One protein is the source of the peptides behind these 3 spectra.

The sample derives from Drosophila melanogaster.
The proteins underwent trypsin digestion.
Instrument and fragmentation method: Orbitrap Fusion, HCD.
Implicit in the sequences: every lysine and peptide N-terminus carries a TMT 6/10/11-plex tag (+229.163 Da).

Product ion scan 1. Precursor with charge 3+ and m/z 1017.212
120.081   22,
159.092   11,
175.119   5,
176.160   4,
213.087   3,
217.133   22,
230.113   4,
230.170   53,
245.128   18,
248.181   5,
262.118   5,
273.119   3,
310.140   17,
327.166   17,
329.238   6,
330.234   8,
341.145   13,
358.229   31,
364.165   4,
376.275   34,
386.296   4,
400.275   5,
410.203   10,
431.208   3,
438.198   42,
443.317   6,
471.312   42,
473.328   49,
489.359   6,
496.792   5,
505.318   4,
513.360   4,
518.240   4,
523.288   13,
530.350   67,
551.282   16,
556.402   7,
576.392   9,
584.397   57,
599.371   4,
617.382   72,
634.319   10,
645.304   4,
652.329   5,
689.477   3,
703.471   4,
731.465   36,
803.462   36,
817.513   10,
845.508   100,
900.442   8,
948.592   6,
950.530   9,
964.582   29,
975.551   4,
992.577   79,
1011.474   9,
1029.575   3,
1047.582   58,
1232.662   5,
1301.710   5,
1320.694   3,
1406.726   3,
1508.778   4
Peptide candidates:
1. QLLFNFPPDQITSSGQPFWSGPK - 0.99
Peak labels: 845.508 b5 | 992.577 b6 | 617.382 y4 | 530.350 y3 | 1047.582 y7 | 584.397 b3 | 230.170 cleaved tag | 473.328 y2 | 438.198 PPDQ internal | 471.312 b2 | 731.465 b4 | 803.462 y5 | 376.275 y1 | 358.229 b1 | 964.582 a6 | 120.081 immonium F | 217.133 FP-CO internal | 245.128 FP internal | 310.140 PPD internal | 551.282 PPDQI internal | 341.145 PDQ internal | 159.092 immonium W | 817.513 a5 | 950.530 y6 | 330.234 a1 | 556.402 a3 | 443.317 a2 | 652.329 PPDQIT internal | 1232.662 y9 | 1301.710 b9 | 262.118 FN internal | 703.471 a4 | 518.240 PFWS internal | 599.371 y4-H2O | 975.551 b6-NH3 | 1029.575 y7-H2O | 273.119 SGQ internal | 431.208 PFW internal | 1406.726 y11 | 213.087 PD internal

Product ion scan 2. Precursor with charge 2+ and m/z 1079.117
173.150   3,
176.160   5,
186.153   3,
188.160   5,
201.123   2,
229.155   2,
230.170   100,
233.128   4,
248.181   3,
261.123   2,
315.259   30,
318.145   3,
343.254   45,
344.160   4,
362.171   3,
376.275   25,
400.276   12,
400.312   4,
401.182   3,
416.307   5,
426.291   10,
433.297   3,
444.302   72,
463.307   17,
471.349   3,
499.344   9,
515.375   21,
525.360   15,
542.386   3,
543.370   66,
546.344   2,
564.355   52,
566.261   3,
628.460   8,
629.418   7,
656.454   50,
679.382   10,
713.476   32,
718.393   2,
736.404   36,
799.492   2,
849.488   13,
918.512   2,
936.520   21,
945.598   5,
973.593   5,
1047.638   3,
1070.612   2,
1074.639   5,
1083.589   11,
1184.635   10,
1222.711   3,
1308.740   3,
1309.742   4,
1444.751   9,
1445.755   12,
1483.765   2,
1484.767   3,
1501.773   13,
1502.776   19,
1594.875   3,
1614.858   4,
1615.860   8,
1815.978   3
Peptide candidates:
1. ITVLGPYTFSIGDTSK - 0.99
Peak labels: 230.170 cleaved tag | 444.302 b2 | 543.370 b3 | 564.355 y3 | 656.454 b4 | 343.254 b1 | 736.404 y5 | 713.476 b5 | 315.259 a1 | 376.275 y1 | 936.520 y7 | 515.375 a3 | 1502.776 y12 iso1 | 463.307 y2 | 525.360 b3-H2O | 849.488 y6 | 1501.773 y12 | 1445.755 y11 iso1 | 1083.589 y8 | 679.382 y4 | 1184.635 y9 | 426.291 b2-H2O | 1444.751 y11 | 628.460 a4 | 416.307 a2 | 973.593 b7 | 945.598 a7 | 1074.639 b8 | 1309.742 b10 iso1 | 344.160 PYT-H2O internal | 233.128 PY-CO internal | 1614.858 y13 | 318.145 GPY internal | 1308.740 b10 | 362.171 PYT internal | 1484.767 y12-H2O iso1 | 261.123 PY internal | 201.123 TV internal | 918.512 y7-H2O | 718.393 y5-H2O | 1483.765 y12-H2O | 546.344 y3-H2O

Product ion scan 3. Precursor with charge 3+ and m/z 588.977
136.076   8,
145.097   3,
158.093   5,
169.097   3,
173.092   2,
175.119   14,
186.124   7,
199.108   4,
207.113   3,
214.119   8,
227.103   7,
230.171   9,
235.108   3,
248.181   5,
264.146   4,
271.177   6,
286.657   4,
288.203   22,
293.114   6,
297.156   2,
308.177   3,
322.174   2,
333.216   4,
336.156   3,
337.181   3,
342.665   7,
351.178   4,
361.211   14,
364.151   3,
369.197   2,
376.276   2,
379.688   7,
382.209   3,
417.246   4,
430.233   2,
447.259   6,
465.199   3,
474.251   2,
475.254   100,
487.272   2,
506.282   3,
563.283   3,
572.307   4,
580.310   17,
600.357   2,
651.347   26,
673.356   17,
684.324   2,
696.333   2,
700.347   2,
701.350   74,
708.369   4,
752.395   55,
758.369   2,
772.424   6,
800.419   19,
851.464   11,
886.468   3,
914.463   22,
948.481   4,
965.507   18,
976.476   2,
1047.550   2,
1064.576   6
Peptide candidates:
1. MNPEVNVTAYELR - 0.99
Peak labels: 475.254 b2 | 701.350 b4 | 752.395 y6 | 651.347 y5 | 288.203 y2 | 914.463 b6 | 800.419 b5 | 965.507 y8 | 580.310 y4 | 673.356 a4 | 175.119 y1 | 361.211 b1 | 851.464 y7 | 230.171 cleaved tag | 214.119 VN internal | 136.076 immonium Y | 227.103 PE internal | 186.124 VN-CO internal | 271.177 y2-NH3 | 447.259 a2 | 1064.576 y9 | 772.424 a5 | 293.114 YE internal | 158.093 y1-NH3 | 417.246 y3 | 199.108 PE-CO internal | 333.216 a1 | 572.307 b3 | 948.481 y8-NH3 | 886.468 a6 | 465.199 TAYE internal | 563.283 y4-NH3 | 235.108 AY internal | 336.156 TAY internal | 364.151 AYE internal | 207.113 AY-CO internal | 145.097 TA-CO internal | 474.251 y8-H2O(2+) | 173.092 TA internal | 1047.550 y9-NH3 | 684.324 b4-NH3

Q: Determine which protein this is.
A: E1 ubiquitin-activating enzyme (Uba1, Q8T0L3).

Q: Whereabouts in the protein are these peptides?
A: ITVLGPYTFSIGDTSK (412-427), MNPEVNVTAYELR (674-686), QLLFNFPPDQITSSGQPFWSGPK (859-881).

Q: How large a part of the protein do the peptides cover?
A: 52 of 1191 residues, which is 4%.